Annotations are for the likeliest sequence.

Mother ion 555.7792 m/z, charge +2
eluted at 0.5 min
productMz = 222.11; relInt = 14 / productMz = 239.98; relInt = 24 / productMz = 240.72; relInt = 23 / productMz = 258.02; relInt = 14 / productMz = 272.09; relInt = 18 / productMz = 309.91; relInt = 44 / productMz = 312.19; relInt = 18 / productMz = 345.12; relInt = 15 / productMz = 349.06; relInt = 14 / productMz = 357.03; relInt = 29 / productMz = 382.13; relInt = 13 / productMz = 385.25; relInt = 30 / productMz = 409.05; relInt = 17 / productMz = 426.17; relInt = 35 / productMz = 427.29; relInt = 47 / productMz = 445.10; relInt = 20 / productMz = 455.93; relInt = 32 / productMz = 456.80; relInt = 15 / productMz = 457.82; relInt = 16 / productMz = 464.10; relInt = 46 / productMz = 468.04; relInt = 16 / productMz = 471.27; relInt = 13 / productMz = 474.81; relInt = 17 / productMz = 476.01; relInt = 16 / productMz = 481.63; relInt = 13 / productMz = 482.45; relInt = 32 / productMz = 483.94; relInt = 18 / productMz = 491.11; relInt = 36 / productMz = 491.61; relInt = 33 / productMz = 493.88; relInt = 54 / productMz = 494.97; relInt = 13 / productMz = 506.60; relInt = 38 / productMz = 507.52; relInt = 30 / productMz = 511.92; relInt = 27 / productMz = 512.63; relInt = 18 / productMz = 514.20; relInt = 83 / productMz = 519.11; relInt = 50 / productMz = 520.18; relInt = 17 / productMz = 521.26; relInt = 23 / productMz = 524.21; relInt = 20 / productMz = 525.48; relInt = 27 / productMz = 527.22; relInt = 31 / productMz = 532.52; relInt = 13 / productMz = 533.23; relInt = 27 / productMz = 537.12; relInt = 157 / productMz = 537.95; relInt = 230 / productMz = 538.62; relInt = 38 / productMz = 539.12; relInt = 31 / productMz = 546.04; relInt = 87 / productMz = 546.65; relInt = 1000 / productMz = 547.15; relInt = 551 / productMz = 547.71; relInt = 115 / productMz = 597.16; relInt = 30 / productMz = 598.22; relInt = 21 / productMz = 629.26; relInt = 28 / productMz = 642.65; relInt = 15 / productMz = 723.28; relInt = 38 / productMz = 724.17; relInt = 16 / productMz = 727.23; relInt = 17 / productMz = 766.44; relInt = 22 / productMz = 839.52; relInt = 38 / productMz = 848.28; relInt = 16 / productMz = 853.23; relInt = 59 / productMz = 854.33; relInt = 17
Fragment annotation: 385.25 [y3]; 464.10 [b4-H2O]; 514.20 [y4]; 546.65 [parent-H2O 2+]; 597.16 [b5]; 629.26 [y5]; 766.44 [y6]; 839.52 [b7]
Leading candidate: EKSHDELPR
Confidence in the match: 99%
Other possibilities: none in contention
Elemental formula: C46H75N15O17; Matched intensity: 35%; Bond coverage: 5 of 8; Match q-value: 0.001; Protein: Apolipoprotein B-100 (APOB, P04114); Residues: 3236-3244; Organism: Homo sapiens; Neutral mass: 1109.544 Da; Termini: one end was not made by the enzyme

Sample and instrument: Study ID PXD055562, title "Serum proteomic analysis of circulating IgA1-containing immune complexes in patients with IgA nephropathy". Taxon: Homo sapiens. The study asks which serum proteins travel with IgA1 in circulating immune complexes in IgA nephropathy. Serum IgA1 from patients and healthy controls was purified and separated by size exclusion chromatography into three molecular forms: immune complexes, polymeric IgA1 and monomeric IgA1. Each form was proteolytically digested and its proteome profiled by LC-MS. The enzyme used for digestion was trypsin. Spectra from LTQ Orbitrap Velos. Low-resolution MS/MS; allow 0.5 m/z on fragment masses.